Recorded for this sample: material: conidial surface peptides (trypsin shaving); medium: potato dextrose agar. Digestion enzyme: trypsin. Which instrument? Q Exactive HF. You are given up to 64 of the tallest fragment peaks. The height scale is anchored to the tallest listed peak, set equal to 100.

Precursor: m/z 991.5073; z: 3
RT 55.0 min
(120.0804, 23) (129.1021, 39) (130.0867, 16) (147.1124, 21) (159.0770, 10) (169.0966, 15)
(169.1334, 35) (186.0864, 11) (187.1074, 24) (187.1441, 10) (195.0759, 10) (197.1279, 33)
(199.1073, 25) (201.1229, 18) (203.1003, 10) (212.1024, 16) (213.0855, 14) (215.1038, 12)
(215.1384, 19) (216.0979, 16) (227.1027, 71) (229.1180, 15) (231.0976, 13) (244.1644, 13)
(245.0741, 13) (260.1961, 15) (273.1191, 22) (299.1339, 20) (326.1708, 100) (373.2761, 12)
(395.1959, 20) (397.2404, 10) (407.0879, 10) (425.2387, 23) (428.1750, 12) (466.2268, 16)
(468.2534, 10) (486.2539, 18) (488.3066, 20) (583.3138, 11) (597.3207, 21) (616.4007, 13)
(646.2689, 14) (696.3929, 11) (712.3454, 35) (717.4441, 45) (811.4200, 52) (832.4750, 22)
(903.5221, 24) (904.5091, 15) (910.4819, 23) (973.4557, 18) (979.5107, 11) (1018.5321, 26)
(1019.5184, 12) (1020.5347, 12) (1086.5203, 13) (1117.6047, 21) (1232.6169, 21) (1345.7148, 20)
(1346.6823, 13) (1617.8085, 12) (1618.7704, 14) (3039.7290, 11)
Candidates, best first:
1. VPEVSALDVSQTESGQLDVDADTKDLLK - confident
Modifications: none
Molecular formula: C126H210N32O50
Calculated monoisotopic mass: 2971.4874 Da
Matched intensity: 73%
Bonds covered: 20 of 27
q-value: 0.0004
Neutral mass: 2971.500 Da
Peptide ends: one end was not made by the enzyme
Order taken from the database: V1-P2, S5-A6, S10-E13, S14-Q16
Fragment ions:
y1-H2O 129.1021
y1-NH3 130.0867
y1 147.1124
internal-SA 159.0770
internal-VS-H2O 169.0966
a2 169.1334
internal-GQ 186.0864
internal-VS 187.1074
y3++ 187.1441
b2 197.1279
internal-PE-CO 199.1073
internal-EV-CO 201.1229
internal-TE-CO 203.1003
internal-TE-H2O 213.0855
internal-DV 215.1038
internal-SQ 216.0979
internal-PE 227.1027
internal-EV 229.1180
internal-TE 231.0976
y2 260.1961
internal-SGQ 273.1191
b3 326.1708
y3 373.2761
a4 397.2404
b4 425.2387
y4 488.3066
b6 583.3138
internal-PEVSAL 597.3207
y5 616.4007
b7 696.3929
y6 717.4441
b8 811.4200
y7 832.4750
y8 903.5221
b9 910.4819
b10-H2O 979.5107
y9 1018.5321
y10 1117.6047
y11 1232.6169
y12 1345.7148
y15 1617.8085